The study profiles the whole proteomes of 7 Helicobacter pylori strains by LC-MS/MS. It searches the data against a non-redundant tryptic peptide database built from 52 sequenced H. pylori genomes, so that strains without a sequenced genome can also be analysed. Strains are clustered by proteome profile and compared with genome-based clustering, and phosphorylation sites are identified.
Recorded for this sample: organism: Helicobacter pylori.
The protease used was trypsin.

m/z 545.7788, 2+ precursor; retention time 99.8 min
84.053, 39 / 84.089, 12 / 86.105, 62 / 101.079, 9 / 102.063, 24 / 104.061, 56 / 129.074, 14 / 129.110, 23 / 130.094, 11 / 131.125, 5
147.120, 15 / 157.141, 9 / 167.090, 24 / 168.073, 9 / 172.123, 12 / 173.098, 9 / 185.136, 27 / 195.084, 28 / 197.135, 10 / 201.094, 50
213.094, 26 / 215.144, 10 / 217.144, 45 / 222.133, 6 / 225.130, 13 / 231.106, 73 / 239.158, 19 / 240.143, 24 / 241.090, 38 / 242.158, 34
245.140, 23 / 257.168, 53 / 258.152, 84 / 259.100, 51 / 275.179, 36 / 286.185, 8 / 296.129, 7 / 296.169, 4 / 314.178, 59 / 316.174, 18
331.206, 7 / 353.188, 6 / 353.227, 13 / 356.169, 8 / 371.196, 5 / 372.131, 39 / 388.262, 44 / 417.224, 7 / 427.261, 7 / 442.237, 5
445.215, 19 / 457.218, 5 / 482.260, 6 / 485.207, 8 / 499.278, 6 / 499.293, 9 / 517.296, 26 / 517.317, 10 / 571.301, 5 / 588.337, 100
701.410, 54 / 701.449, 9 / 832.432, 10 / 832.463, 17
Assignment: EEMLAEIQK
Estimated confidence: near certain, 99%
Could also be: none found
PTMs: none
Elemental formula: C46H79N11O17S
Calculated monoisotopic mass: 1089.5376 Da
Intensity explained: 17%
Cleavages seen: 5 of 8
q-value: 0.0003
Residues whose order the peaks leave open: I7-K9
Fragment assignments: 388.262 y3; 485.207 b4-18; 499.293 y4-18; 517.296 y4; 571.301 y5-17; 588.337 y5; 701.410 y6; 832.463 y7